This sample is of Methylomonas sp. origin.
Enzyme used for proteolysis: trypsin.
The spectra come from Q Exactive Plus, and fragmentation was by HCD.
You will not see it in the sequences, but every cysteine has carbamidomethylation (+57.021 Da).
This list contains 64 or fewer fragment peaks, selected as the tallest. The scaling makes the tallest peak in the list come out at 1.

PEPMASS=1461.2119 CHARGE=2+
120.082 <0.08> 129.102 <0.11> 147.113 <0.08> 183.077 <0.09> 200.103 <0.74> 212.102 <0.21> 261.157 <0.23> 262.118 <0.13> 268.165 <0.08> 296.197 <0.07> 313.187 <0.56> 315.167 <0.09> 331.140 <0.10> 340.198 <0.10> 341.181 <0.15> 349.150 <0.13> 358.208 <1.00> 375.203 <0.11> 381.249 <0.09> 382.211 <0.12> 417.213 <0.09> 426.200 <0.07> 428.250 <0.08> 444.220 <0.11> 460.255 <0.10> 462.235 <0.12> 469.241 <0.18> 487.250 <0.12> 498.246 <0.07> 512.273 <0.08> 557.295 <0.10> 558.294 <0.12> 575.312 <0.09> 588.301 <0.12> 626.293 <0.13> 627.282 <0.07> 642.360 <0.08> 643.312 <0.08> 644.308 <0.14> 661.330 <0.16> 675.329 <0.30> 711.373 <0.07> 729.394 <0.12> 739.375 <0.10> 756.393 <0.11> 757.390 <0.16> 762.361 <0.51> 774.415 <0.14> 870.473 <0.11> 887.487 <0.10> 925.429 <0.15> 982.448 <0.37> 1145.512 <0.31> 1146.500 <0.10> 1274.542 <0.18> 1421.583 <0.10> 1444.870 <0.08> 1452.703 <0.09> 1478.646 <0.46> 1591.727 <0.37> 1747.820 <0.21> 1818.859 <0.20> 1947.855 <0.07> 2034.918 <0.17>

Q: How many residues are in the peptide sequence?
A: The peptide has 27 residues.

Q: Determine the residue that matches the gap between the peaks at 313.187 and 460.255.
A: The peaks are 147.068 apart, matching phenylalanine (F) with residue mass 147.068.

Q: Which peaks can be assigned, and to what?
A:
147.113: y1
261.157: y2
358.208: y3
487.250: y4
588.301: y5
675.329: y6
762.361: y7
925.429: y8
982.448: y9
1145.512: y10
1274.542: y11
1478.646: y13
1591.727: y14
1747.820: y16
1818.859: y17
2034.918: y19
200.103: b2
313.187: b3
460.255: b4
661.330: b6
774.415: b7
129.102: y1-H2O
340.198: y3-H2O
341.181: y3-NH3
469.241: y4-H2O
183.077: b2-NH3
644.308: b6-NH3
757.390: b7-NH3
870.473: b8-NH3
1452.703: prec-NH3²⁺
212.102: int PN
262.118: int FN
315.167: int NSL
331.140: int FNS-H2O
349.150: int FNS
375.203: int IFN
428.250: int NSLL
462.235: int IFNS
120.082: imm F

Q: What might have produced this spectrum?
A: AQIFNSLLSEAGVLGFEYGYSSTEPNK
P(correct): 0.99
Could also be: -

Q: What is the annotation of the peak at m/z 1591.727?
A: m/z 1591.727 is identified as y14, representing the last 14 residues (LGFEYGYSSTEPNK), charge 1+.

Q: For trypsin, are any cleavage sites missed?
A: No site was missed.

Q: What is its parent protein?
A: 2-oxoglutarate dehydrogenase E1 component (sucA, A0A177M3H1, Methylomonas methanica), residues 656 to 682; number of other genes with the same peptide: 2.

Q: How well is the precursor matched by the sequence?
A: A theoretical m/z of 1461.2138 puts the error at -1.3 ppm.